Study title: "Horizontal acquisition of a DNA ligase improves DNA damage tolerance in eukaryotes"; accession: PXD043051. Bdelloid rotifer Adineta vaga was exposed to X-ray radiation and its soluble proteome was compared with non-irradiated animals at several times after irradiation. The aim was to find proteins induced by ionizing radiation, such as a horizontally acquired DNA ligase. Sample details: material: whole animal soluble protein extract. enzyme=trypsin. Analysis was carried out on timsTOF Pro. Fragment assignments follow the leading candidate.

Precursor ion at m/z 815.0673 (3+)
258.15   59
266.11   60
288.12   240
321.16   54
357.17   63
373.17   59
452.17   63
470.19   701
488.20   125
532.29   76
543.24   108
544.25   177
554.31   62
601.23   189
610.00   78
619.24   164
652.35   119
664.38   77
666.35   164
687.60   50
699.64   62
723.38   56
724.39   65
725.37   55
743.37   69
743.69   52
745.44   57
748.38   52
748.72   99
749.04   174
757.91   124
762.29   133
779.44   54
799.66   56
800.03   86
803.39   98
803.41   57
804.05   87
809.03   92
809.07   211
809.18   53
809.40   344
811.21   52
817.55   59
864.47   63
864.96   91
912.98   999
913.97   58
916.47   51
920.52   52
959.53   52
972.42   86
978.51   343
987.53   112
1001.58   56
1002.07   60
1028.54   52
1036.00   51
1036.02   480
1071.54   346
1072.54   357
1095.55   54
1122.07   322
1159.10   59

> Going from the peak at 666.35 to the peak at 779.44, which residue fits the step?
Peak-to-peak difference 113.09; matches leucine or isoleucine (L/I), residue mass 113.08.

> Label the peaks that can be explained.
y5 666.35, y6 779.44, y8 987.53, y11²⁺ 664.38, y14²⁺ 864.47, y15²⁺ 912.98, y16²⁺ 978.51, y17²⁺ 1036.02, y18²⁺ 1071.54, y19²⁺ 1122.07, y19³⁺ 748.38, b4 373.17, b5 488.20, b6 619.24, b5-H2O 470.19, b6-H2O 601.23, prec-H2O³⁺ 809.07, prec-NH3³⁺ 809.40, internal TAD 288.12, y19³⁺ isotope 748.72, y19³⁺ 2nd isotope 749.04

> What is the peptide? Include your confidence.
EATADMPDVWLNIAHIYVEQK - high